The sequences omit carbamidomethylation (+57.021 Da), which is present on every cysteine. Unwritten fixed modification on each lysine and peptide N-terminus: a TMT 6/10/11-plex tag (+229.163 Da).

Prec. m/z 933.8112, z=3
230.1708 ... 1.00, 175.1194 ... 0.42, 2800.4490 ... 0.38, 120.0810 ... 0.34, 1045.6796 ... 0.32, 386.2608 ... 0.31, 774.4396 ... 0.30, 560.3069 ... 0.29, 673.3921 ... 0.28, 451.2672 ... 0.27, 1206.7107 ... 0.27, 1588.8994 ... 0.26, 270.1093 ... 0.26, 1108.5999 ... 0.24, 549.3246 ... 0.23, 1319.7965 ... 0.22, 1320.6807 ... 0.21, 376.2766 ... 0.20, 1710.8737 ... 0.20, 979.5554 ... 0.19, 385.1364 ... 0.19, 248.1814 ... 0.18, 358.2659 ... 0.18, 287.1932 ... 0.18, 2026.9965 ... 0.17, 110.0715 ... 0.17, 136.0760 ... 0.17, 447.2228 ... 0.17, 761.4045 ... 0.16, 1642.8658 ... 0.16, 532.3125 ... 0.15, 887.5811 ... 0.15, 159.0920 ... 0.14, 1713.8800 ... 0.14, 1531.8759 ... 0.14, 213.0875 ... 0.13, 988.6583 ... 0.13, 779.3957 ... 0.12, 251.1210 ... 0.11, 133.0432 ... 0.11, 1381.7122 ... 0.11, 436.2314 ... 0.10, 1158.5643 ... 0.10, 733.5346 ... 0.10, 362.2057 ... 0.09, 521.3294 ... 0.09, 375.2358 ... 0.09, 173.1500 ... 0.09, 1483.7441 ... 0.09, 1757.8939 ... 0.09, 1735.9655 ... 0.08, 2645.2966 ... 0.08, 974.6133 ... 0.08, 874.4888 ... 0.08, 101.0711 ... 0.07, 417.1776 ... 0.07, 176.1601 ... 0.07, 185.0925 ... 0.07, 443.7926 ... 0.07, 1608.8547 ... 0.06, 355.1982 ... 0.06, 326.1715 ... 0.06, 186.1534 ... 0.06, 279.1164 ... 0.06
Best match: CGILTPGDDFLCLEGKEFNR (0.98)
Mods: only the fixed ones
Theoretical neutral mass: 2798.4137 Da
Explained intensity: 39%
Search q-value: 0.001
Protein: Plasma membrane calcium-transporting ATPase 4 (ATP2B4, P23634)
Species: Homo sapiens
Order taken from the database: C1-G2, P6-D9, F10-L11, C12-L13, G15-E17, F18-N19
Assignments:
mz,ion
175.12,y_1
436.23,y_3
979.56,y_6
1108.60,y_7
1381.71,y_9
447.22,b_2
560.31,b_3
673.39,b_4
774.44,b_5
1158.56,b_9
362.21,a_1
532.31,a_3
270.11,internal PGD
385.14,internal PGDD
120.08,immonium F
133.04,immonium C(cam)
230.17,intact tag

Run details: Species sampled: Homo sapiens. The sample: strain: iPSC line with NKX2-1 GFP and SFTPC tdTomato reporters; material: iPSC-derived alveolar epithelial type 2 cells; genotype: doxycycline-inducible KRAS G12D in AAVS1; extract: whole proteome; tmt mix: doxycycline vs vehicle. The peptides come from proteins digested with trypsin. Run on Q Exactive HF-X. Charge deconvolution was applied to those fragments whose charge was readable.